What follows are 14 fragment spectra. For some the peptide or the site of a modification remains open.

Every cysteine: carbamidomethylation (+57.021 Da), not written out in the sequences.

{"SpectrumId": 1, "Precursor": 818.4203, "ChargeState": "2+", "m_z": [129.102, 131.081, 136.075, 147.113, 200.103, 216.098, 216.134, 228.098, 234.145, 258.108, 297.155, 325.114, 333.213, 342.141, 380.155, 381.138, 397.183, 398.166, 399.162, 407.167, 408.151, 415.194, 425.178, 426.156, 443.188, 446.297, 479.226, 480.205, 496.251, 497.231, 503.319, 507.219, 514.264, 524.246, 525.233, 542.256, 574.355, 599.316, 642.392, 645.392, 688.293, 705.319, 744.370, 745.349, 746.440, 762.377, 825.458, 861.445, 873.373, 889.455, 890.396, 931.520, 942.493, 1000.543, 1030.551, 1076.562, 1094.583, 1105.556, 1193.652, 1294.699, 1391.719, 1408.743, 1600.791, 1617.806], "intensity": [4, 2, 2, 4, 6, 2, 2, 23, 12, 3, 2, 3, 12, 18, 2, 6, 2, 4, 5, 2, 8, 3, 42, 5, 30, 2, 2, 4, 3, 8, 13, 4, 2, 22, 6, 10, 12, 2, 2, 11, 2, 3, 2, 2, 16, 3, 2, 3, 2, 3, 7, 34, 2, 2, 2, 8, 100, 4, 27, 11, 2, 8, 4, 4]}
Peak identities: 147.113 is y(1) +K, 234.145 is y(2) +S, 333.213 is y(3) +V, 446.297 is y(4) +I, 503.319 is y(5) +G, 574.355 is y(6) +A, 645.392 is y(7) +A, 746.440 is y(8) +T, 931.520 is y(10) +NA, 1094.583 is y(11) +Y, 1193.652 is y(12) +V, 1294.699 is y(13) +T, 1408.743 is y(14) +N, 228.098 is b(2) +[+26.0157]-SN, 342.141 is b(3) +N, 443.188 is b(4) +T, 542.256 is b(5) +V, 705.319 is b(6) +Y, 890.396 is b(8) +NA, 129.102 is y(1)-H2O, 216.134 is y(2)-H2O, 1391.719 is y(14)-NH3, 325.114 is b(3)-NH3, 425.178 is b(4)-H2O, 524.246 is b(5)-H2O, 525.233 is b(5)-NH3, 688.293 is b(6)-NH3, 873.373 is b(8)-NH3, 200.103 is a(2), 415.194 is a(4), 514.264 is a(5), 216.098 is int(NT), 136.075 is imm Y
Ranking:
1. [+26.0157]-SNNTVYNATAAGIVSK: 50%

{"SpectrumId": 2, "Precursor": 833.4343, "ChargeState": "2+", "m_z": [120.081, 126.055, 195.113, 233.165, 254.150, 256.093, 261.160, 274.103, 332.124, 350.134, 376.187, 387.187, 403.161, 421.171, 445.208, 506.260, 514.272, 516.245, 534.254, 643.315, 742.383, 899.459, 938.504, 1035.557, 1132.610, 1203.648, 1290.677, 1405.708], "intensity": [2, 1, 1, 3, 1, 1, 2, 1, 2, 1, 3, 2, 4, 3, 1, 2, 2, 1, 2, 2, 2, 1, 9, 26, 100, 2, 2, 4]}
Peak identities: 514.272 is y(6), 643.315 is y(7) +E, 742.383 is y(8) +V, 938.504 is y(10) +PV, 1035.557 is y(11) +P, 1132.610 is y(12) +P, 1203.648 is y(13) +A, 1290.677 is y(14) +S, 1405.708 is y(15) +D, 261.160 is b(2) +IF, 376.187 is b(3) +D, 534.254 is b(5) +SA, 445.208 is b(4)-H2O, 516.245 is b(5)-H2O, 233.165 is a(2), 506.260 is a(5), 195.113 is int(PP), 256.093 is int(DSA-H2O), 274.103 is int(DSA), 332.124 is int(FDS-H2O), 350.134 is int(FDS), 421.171 is int(FDSA), 120.081 is imm F
Ranking:
1. IFDSAPPPVVEGGPAGR: 75%

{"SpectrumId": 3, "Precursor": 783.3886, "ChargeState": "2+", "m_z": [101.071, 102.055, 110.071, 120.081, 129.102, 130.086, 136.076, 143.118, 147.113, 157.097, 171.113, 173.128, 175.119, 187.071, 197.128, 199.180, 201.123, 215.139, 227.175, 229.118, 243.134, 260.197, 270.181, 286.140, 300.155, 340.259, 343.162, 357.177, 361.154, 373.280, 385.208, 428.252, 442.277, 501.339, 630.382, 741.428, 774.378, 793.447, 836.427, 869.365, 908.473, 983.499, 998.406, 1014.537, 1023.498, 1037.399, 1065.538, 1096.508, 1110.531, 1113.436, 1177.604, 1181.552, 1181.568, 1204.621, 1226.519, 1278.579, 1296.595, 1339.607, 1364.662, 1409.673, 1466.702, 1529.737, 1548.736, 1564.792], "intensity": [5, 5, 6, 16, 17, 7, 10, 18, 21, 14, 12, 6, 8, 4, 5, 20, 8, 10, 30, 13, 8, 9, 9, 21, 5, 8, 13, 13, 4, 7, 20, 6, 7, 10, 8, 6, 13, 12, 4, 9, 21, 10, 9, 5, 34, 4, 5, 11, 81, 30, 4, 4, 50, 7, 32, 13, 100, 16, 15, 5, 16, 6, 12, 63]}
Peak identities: 175.119 is y(1) +R, 869.365 is y(7), 998.406 is y(8) +E, 1113.436 is y(9) +D, 1226.519 is y(10) +L, 1339.607 is y(11) +I, 227.175 is b(2) +LL, 340.259 is b(3) +I, 199.180 is a(2), 774.378 is p-H2O²⁺, 102.055 is imm E
Ranking:
1. LLILDESDEM[+31.9898]LSR: 85%
Molecular formula: C65H112N16O26S; Calculated monoisotopic mass: 1564.7654 Da; Precursor error: -1.8 ppm; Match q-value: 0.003; Residues whose order the peaks leave open: S7-S12

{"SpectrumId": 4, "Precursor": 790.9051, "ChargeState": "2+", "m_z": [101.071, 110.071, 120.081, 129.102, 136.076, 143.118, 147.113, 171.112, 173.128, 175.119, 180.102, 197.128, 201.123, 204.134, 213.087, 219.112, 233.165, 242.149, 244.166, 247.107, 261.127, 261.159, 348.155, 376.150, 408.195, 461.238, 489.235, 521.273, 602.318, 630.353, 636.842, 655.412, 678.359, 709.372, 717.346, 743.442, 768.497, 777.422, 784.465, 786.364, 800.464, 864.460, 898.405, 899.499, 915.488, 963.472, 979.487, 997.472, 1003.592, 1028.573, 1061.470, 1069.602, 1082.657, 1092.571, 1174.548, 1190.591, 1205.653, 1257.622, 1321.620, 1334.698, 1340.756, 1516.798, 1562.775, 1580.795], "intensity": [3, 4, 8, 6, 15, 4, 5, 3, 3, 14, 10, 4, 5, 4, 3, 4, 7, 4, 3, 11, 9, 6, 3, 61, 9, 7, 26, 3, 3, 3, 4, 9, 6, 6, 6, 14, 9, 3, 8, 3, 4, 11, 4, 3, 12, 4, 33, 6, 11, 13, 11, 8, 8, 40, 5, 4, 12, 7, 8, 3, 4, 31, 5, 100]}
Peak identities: 175.119 is y(1) +R, 678.359 is y(5), 777.422 is y(6) +V, 864.460 is y(7) +S, 979.487 is y(8) +D, 1092.571 is y(9) +I, 1205.653 is y(10) +I, 1334.698 is y(11) +E, 247.107 is b(2) +[+26.0157]-YG, 376.150 is b(3) +E, 489.235 is b(4) +I, 602.318 is b(5) +I, 717.346 is b(6) +D, 800.464 is y(7)-CH4SO, 915.488 is y(8)-CH4SO, 1028.573 is y(9)-CH4SO, 786.364 is b(7)-H2O, 219.112 is a(2), 348.155 is a(3), 461.238 is a(4), 1580.795 is p, 136.076 is imm Y
Ranking:
1. [+26.0157]-YGEIIDSVIM[+15.9949]KDR: 75%

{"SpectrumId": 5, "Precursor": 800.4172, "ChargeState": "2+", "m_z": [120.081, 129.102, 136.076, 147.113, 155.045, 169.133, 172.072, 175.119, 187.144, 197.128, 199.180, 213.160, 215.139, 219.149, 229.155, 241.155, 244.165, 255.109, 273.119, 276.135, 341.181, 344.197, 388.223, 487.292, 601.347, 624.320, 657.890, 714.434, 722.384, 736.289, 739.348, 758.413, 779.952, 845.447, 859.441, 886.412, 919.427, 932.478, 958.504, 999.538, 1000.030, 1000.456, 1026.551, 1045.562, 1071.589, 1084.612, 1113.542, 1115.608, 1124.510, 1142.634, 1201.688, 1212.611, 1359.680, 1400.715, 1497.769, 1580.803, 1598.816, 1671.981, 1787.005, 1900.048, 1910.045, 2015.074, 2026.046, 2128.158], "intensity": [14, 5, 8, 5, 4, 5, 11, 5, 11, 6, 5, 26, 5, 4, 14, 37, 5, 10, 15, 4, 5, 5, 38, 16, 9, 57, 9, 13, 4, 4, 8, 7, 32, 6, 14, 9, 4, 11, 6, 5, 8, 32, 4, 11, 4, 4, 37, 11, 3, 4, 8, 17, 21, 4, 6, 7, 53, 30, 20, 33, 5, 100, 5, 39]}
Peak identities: 175.119 is y(1) +R, 624.320 is y(5), 739.348 is y(6) +D, 886.412 is y(7) +F, 1000.456 is y(8) +N, 1113.542 is y(9) +I, 1212.611 is y(10) +V, 1359.680 is y(11) +F, 241.155 is b(2) +[+26.0157]-TL, 388.223 is b(3) +F, 487.292 is b(4) +V, 958.504 is b(8)-H2O, 213.160 is a(2), 120.081 is imm F
Ranking:
1. [+26.0157]-TLFVINFDPHNTR: 80%

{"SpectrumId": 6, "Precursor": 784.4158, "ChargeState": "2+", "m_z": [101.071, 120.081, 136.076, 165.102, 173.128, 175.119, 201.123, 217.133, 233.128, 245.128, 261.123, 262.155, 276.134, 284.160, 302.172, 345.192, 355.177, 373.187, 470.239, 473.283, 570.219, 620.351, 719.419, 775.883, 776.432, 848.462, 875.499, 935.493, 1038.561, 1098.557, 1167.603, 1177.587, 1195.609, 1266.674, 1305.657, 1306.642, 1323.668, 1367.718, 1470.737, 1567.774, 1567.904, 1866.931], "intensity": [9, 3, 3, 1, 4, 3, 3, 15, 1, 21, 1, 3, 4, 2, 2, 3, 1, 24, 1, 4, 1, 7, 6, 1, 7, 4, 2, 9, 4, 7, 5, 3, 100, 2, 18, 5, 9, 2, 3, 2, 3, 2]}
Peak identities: 175.119 is y(1) +R, 776.432 is y(6), 875.499 is y(7) +V, 1038.561 is y(8) +Y, 1167.603 is y(9) +E, 1266.674 is y(10) +V, 1367.718 is y(11) +T, 201.123 is b(2) +TV, 302.172 is b(3) +T, 284.160 is b(3)-H2O, 173.128 is a(2), 136.076 is imm Y
Ranking:
1. TVTVEYVPLDLYR: 90%
Molecular formula: C73H114N16O22; Calculated monoisotopic mass: 1566.8294 Da; Precursor error: -7.8 ppm; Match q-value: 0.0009; Residues whose order the peaks leave open: T1-V2, P8-Y12

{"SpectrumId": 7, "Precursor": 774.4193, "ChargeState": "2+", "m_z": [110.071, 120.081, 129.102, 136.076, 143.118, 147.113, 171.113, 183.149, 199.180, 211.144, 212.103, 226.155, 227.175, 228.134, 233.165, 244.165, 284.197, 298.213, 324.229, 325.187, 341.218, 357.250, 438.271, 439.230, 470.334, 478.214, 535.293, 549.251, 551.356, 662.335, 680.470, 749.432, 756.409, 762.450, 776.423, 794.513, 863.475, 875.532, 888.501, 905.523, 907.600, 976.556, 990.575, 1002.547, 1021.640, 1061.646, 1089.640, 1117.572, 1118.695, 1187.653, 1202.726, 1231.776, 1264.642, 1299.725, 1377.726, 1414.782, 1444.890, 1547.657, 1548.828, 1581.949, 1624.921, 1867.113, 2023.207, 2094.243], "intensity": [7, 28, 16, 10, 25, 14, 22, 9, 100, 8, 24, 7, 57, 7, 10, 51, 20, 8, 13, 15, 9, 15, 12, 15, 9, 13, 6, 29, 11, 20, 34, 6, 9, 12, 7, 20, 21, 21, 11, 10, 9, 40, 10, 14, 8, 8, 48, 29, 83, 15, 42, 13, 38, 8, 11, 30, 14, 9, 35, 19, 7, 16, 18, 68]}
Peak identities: 147.113 is y(1) +K, 478.214 is y(4) +SDE, 549.251 is y(5) +A, 662.335 is y(6) +I, 888.501 is y(8) +IL, 1002.547 is y(9) +N, 1117.572 is y(10) +D, 1264.642 is y(11) +F, 1377.726 is y(12) +L, 171.113 is b(2) +GI, 284.197 is b(3) +L, 129.102 is y(1)-H2O, 143.118 is a(2), 298.213 is int(LIA), 341.218 is int(NIL), 120.081 is imm F
Ranking:
1. GILFDNILIASDEK: 99%
Molecular formula: C70H114N16O23; Calculated monoisotopic mass: 1546.8243 Da; Precursor error: -0.1 ppm; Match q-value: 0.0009; Peptide ends: one end was not made by the enzyme; Residues whose order the peaks leave open: G1-I2, S11-E13

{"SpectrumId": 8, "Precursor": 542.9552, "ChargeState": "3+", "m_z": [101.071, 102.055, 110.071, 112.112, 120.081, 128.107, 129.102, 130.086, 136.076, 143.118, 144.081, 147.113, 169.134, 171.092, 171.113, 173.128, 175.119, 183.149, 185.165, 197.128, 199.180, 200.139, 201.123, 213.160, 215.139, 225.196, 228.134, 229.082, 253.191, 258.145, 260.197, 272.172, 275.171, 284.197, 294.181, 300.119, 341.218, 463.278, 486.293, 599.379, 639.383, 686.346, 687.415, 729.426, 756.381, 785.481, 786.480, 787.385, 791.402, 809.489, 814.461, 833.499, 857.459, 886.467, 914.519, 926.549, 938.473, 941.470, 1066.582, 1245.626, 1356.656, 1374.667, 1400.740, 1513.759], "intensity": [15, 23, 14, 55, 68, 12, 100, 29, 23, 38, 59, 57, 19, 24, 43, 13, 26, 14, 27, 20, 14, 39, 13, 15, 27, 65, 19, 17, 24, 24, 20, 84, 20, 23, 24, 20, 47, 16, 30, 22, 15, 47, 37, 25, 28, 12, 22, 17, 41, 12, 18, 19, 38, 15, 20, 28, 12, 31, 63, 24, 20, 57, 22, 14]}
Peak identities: 147.113 is y(1) +K, 275.171 is y(2) +Q, 686.346 is y(6), 1245.626 is y(11), 1374.667 is y(12) +E, 253.191 is b(2) +[+26.0157]-IL, 129.102 is y(1)-H2O, 130.086 is y(1)-NH3, 258.145 is y(2)-NH3, 1356.656 is y(12)-H2O, 112.112 is a(1), 225.196 is a(2), 101.071 is imm Q, 102.055 is imm E
Ranking:
1. [+26.0157]-ILECSLAKPQADQK: 40%

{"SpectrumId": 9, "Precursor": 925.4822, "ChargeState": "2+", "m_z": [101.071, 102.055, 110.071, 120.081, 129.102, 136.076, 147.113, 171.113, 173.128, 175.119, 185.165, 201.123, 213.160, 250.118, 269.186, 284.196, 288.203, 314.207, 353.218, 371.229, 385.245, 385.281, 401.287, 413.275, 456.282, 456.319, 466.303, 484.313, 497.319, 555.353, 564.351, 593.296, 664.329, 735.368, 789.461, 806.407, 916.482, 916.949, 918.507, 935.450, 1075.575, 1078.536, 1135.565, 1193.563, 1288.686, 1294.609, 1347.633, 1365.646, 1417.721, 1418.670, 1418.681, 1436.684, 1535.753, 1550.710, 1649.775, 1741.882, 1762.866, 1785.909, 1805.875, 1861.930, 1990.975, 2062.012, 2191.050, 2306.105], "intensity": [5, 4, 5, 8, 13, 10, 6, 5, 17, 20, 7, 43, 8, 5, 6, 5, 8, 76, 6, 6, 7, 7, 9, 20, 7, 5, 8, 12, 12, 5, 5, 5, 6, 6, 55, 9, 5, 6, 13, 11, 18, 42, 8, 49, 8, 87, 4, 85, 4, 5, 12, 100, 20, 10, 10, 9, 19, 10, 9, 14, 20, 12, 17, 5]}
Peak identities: 175.119 is y(1) +R, 288.203 is y(2) +I, 401.287 is y(3) +L, 564.351 is y(4) +Y, 789.461 is y(6) +PQ, 918.507 is y(7) +E, 1078.536 is y(8) +C, 1193.563 is y(9) +D, 1294.609 is y(10) +T, 1365.646 is y(11) +A, 1436.684 is y(12) +A, 1535.753 is y(13) +V, 201.123 is b(2) +SL, 314.207 is b(3) +L, 413.275 is b(4) +V, 484.313 is b(5) +A, 555.353 is b(6) +A, 1347.633 is y(11)-H2O, 1418.670 is y(12)-H2O, 466.303 is b(5)-H2O, 173.128 is a(2), 385.281 is a(4), 456.319 is a(5), 171.113 is int(VA), 185.165 is int(LV-CO), 213.160 is int(LV), 284.196 is int(LVA), 101.071 is imm Q, 102.055 is imm E, 136.076 is imm Y
Ranking:
1. SLLVAATDCEPQYLIR as its M+1 isotope: 99%
Molecular formula: C81H133N21O26S; Calculated monoisotopic mass: 1847.9451 Da; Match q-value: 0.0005; Residues whose order the peaks leave open: S1-L2, P11-Q12

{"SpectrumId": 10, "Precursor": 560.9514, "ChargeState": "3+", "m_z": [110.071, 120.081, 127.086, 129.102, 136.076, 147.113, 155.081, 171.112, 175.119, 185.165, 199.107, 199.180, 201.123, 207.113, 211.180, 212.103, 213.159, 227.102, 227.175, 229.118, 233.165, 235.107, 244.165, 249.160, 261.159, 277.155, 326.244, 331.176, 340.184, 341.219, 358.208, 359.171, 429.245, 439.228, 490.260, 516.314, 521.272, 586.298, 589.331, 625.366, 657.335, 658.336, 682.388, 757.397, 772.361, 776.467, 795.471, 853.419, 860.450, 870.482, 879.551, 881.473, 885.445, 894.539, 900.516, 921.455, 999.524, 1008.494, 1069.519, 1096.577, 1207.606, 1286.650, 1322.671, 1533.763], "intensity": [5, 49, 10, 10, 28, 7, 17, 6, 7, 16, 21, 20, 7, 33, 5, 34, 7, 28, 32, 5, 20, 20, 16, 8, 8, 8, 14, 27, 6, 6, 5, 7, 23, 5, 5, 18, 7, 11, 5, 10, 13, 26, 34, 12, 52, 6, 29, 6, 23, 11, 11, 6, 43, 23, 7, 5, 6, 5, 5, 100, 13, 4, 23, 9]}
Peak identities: 147.113 is y(1) +K, 244.165 is y(2) +P, 358.208 is y(3) +N, 521.272 is y(4) +Y, 658.336 is y(5) +H, 757.397 is y(6) +V, 870.482 is y(7) +I, 999.524 is y(8) +E, 1096.577 is y(9) +P, 1322.671 is y(11) +PE, 155.081 is b(2) +[+26.0157]-AG, 212.103 is b(3) +G, 359.171 is b(4) +F, 129.102 is y(1)-H2O, 1207.606 is y(10)-H2O, 127.086 is a(2), 331.176 is a(4), 340.184 is int(PEI), 110.071 is imm H, 120.081 is imm F, 136.076 is imm Y
Ranking:
1. [+26.0157]-AGGFPEPEIVHYNPK: 85%
Calculated monoisotopic mass: 1679.8308 Da; Precursor error: +1.0 ppm; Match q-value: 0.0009; Residues whose order the peaks leave open: A1-G2, P5-E6

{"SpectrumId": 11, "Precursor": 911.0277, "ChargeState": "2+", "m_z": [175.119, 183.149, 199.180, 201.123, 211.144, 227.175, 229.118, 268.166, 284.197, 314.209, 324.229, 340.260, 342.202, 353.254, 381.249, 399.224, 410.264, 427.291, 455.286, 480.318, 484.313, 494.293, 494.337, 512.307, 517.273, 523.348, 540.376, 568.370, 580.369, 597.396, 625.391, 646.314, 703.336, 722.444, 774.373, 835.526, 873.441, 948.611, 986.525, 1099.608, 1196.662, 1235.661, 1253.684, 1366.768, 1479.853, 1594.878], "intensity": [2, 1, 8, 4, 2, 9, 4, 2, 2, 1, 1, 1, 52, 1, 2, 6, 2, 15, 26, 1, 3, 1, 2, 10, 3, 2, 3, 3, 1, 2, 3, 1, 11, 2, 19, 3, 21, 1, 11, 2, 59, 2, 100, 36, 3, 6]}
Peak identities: no ion series assigned
Ranking: unidentified

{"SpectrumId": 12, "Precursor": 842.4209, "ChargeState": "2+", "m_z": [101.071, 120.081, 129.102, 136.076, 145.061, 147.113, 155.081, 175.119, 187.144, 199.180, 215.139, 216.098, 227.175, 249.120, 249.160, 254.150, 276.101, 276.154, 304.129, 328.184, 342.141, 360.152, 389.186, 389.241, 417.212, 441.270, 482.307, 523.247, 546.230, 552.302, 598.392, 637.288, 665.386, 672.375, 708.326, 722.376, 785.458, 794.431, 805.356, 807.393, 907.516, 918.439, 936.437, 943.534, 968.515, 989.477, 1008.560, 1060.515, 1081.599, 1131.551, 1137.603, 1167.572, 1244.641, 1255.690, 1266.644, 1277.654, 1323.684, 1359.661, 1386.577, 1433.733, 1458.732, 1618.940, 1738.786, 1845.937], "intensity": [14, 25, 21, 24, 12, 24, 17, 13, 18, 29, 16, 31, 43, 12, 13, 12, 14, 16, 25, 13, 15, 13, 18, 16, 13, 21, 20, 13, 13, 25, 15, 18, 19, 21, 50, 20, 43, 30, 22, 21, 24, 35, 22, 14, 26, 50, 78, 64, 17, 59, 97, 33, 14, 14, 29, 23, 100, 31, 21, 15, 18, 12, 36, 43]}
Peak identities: 147.113 is y(1) +K, 276.154 is y(2) +E, 389.241 is y(3) +L, 552.302 is y(4) +Y, 665.386 is y(5) +L, 794.431 is y(6) +E, 907.516 is y(7) +L, 1008.560 is y(8) +T, 1137.603 is y(9) +E, 1323.684 is y(10) +W, 145.061 is b(2) +GS, 360.152 is b(4) +SQ, 546.230 is b(5) +W, 129.102 is y(1)-H2O, 1433.733 is y(11)-H2O, 342.141 is b(4)-H2O, 101.071 is imm Q, 136.076 is imm Y
Ranking:
1. GSSQWETLELYLEK as its M+1 isotope: 99%
Molecular formula: C76H115N17O26; Calculated monoisotopic mass: 1681.8199 Da; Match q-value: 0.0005; Residues whose order the peaks leave open: G1-S2, S3-Q4

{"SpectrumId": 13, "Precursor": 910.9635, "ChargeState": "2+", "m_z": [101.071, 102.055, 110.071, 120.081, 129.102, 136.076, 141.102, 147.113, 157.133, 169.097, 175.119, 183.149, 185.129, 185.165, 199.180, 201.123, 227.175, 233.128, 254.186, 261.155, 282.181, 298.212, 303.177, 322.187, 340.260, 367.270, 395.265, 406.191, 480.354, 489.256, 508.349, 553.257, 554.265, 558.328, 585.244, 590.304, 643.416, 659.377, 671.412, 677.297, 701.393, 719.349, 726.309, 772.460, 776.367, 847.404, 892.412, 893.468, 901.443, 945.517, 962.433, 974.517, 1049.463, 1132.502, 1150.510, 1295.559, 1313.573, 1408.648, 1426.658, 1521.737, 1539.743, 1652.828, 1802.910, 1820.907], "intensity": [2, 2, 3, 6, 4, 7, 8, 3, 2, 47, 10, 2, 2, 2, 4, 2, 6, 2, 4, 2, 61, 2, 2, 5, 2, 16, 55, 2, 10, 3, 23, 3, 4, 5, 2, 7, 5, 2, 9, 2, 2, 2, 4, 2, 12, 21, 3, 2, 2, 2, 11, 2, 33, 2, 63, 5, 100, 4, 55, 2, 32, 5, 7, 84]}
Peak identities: 175.119 is y(1) +R, 303.177 is y(2) +Q, 489.256 is y(3) +W, 590.304 is y(4) +T, 719.349 is y(5) +E, 776.367 is y(6) +G, 847.404 is y(7) +A, 962.433 is y(8) +D, 1049.463 is y(9) +S, 1150.510 is y(10) +T, 1313.573 is y(11) +Y, 1426.658 is y(12) +L, 1539.743 is y(13) +L, 1652.828 is y(14) +I, 169.097 is b(2) +PA, 282.181 is b(3) +I, 395.265 is b(4) +L, 508.349 is b(5) +L, 671.412 is b(6) +Y, 772.460 is b(7) +T, 974.517 is b(9) +SD, 1132.502 is y(10)-H2O, 1295.559 is y(11)-H2O, 1408.648 is y(12)-H2O, 1521.737 is y(13)-H2O, 141.102 is a(2), 254.186 is a(3), 367.270 is a(4), 480.354 is a(5), 643.416 is a(6), 1820.907 is p, 157.133 is int(AI-CO), 185.129 is int(AI), 199.180 is int(IL-CO), 227.175 is int(IL), 298.212 is int(AIL), 340.260 is int(ILL), 101.071 is imm Q, 102.055 is imm E, 136.076 is imm Y
Ranking:
1. PAILLYTSDAGETWQR: 99%
Molecular formula: C82H125N21O26; Calculated monoisotopic mass: 1819.9105 Da; Precursor error: +1.1 ppm; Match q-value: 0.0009; Residues whose order the peaks leave open: P1-A2

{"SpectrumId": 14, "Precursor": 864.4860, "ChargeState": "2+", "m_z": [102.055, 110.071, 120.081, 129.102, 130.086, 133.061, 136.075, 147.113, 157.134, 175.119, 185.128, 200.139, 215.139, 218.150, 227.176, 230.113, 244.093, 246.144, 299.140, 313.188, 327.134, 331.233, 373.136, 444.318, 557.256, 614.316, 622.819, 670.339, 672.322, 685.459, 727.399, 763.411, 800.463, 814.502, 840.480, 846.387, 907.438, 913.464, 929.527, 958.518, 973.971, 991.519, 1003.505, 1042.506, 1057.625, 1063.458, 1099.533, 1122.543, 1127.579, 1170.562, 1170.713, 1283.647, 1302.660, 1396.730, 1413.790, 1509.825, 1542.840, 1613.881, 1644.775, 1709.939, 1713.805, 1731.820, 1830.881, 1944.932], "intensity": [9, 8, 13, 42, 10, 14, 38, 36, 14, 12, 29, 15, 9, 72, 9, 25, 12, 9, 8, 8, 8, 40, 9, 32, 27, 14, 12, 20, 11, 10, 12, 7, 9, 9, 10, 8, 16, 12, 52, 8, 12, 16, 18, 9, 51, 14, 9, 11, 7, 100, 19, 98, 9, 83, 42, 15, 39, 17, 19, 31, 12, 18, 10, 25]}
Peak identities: 147.113 is y(1) +K, 218.150 is y(2) +A, 331.233 is y(3) +I, 444.318 is y(4) +L, 685.459 is y(7) +GAI, 814.502 is y(8) +E, 929.527 is y(9) +D, 1057.625 is y(10) +K, 1170.713 is y(11) +L, 1413.790 is y(13) +NE, 1542.840 is y(14) +E, 1613.881 is y(15) +A, 185.128 is b(2) +LA, 557.256 is b(5) +ENE, 670.339 is b(6) +L, 913.464 is b(8) +KD, 1042.506 is b(9) +E, 1099.533 is b(10) +G, 1170.562 is b(11) +A, 1283.647 is b(12) +I, 1396.730 is b(13) +L, 1509.825 is b(14) +I, 129.102 is y(1)-H2O, 130.086 is y(1)-NH3, 200.139 is y(2)-H2O, 763.411 is y(14)-NH3²⁺, 157.134 is a(2), 227.176 is int(IL), 244.093 is int(EN), 373.136 is int(ENE), 102.055 is imm E
Ranking:
1. LAENELKDEGAILIAK as its M+1 isotope: 99%
Molecular formula: C76H131N19O26; Calculated monoisotopic mass: 1725.9513 Da; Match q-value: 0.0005; Residues whose order the peaks leave open: N4-E5

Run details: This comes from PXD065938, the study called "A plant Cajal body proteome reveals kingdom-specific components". The biological source of the sample is Nicotiana benthamiana. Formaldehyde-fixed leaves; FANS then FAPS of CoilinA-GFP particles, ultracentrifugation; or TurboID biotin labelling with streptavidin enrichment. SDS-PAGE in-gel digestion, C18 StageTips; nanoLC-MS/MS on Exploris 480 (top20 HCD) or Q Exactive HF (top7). The digesting enzyme was trypsin. Multiply charged fragments may be listed at their singly charged m/z, since the data were charge-deconvoluted.